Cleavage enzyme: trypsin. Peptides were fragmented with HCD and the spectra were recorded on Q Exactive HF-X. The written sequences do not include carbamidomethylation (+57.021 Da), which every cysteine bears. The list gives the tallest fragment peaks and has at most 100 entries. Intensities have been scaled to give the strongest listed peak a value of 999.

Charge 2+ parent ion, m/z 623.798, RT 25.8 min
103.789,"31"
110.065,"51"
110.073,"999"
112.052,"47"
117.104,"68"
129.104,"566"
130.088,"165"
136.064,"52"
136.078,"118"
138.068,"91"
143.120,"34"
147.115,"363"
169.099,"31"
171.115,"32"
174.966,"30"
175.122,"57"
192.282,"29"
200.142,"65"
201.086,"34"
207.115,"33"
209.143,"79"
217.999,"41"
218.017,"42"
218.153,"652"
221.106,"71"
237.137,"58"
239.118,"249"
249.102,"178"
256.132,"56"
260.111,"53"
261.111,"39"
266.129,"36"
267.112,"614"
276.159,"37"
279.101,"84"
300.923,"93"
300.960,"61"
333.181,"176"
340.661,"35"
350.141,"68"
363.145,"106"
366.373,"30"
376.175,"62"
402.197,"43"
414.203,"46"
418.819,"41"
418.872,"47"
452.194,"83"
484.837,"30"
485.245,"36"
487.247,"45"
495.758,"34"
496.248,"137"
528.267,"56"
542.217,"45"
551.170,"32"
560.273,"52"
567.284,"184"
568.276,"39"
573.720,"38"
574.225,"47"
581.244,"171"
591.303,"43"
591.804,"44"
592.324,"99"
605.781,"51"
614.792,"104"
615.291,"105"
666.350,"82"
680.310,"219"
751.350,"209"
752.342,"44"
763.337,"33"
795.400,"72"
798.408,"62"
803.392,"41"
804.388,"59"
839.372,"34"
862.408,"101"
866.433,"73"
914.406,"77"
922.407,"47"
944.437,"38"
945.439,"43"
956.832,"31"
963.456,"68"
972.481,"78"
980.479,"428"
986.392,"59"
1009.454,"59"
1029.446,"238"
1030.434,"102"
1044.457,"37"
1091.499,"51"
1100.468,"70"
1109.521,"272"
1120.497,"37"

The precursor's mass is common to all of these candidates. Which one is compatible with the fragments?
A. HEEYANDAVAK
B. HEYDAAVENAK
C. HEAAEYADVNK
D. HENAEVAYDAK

D; HENAEVAYDAK.

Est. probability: 99%
Assignments: y1 at 147.115, y2 at 218.153, y3 at 333.181, y4 at 496.248, y5 at 567.284, y6 at 666.350, y7 at 795.400, y8 at 866.433, y9 at 980.479, y10 at 1109.521, b2 at 267.112, b4 at 452.194, b5 at 581.244, b6 at 680.310, b6(2+) at 340.661, b7 at 751.350, b7(2+) at 376.175, b8 at 914.406, b9 at 1029.446, b10 at 1100.468, y1-H2O at 129.104, y1-NH3 at 130.088, y2-H2O at 200.142, y9-NH3 at 963.456, y10-H2O at 1091.499, b2-H2O at 249.102, b3-H2O at 363.145, a2 at 239.118, precursor-H2O(2+) at 614.792, precursor-NH3(2+) at 615.291, internal VA-CO at 143.120, internal VA at 171.115, internal YD at 279.101, internal AYD at 350.141, internal NAEV at 414.203, H immonium at 110.073, Y immonium at 136.078